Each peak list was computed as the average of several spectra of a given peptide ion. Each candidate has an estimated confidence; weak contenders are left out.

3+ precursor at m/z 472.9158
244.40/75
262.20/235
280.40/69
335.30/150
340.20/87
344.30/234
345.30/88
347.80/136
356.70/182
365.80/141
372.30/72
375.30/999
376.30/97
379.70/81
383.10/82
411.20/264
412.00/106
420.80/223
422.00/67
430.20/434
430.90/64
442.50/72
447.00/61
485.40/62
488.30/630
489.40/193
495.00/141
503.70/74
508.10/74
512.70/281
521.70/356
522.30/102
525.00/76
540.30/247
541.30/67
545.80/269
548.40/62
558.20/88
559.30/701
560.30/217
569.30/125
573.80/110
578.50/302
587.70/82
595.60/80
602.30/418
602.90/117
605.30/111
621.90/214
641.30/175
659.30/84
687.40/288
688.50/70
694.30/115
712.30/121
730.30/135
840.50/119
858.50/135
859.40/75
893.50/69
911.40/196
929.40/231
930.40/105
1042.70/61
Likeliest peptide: ELDAETAQAIISR (prob. 99%)
Chemical formula: C59H101N17O23; Theoretical neutral mass: 1415.7256 Da; Protein match: Bifunctional purine biosynthesis protein PurH (purH, P15639); Location: 325-337; Residues whose order the peaks leave open: E1-L2, D3-A4
Ions assigned: y2 = 262.20; y3 = 375.30; y4 = 488.30; y5 = 559.30; y5^2 = 280.40; y6 = 687.40; y6^2 = 344.30; y7^2 = 379.70; y9^2 = 495.00; y11^2 = 587.70; b5 = 558.20; b6 = 659.30; b7 = 730.30; b7^2 = 365.80; b8 = 858.50; b9 = 929.40; b10^2 = 521.70; b11^2 = 578.50; b12^2 = 621.90; y6-18^2 = 335.30; b3-18 = 340.20; b4-18 = 411.20; b5-18 = 540.30; b6-18 = 641.30; b7-18 = 712.30; b7-18^2 = 356.70; b8-18^2 = 420.80; b9-18 = 911.40; b10-18^2 = 512.70; b11-18^2 = 569.30; y3 isotope = 376.30; y4 isotope = 489.40; y5 isotope = 560.30; y6 isotope = 688.50; b9 isotope = 930.40

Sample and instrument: The sample under study is from Escherichia coli. Note that fragmentation was by CID. Expect fragment mass errors of up to 0.5 m/z.